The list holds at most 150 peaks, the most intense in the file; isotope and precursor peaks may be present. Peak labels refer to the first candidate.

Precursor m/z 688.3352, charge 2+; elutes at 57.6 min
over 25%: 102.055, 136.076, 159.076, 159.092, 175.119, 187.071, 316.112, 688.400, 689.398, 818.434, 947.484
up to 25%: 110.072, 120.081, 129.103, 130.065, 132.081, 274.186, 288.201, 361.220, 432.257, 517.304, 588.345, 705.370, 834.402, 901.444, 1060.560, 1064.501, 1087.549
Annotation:
imm. E 102.06
a2 159.08
y1 175.12
b2 187.07
b3 316.11
y5 517.30
y6 588.35
y8 818.43
y9 947.48
y10 1060.56
Sequences that fit:
* DAELEETAASIAR	very likely
PTMs: none; Chemical formula: C56H94N16O24; Precursor mass error: -5.0 ppm; Matched intensity: 46%; Cleavages seen: 7 of 12; Measured neutral mass: 1374.656 Da; Order not shown by the fragments: D1-A2, E6-T7, A9-A12

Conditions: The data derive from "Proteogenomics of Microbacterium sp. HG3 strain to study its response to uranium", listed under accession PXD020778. Sample: Microbacterium sp. Sample conditions: strain: HG3. The sample was digested using trypsin. MS/MS acquired on Q Exactive HF.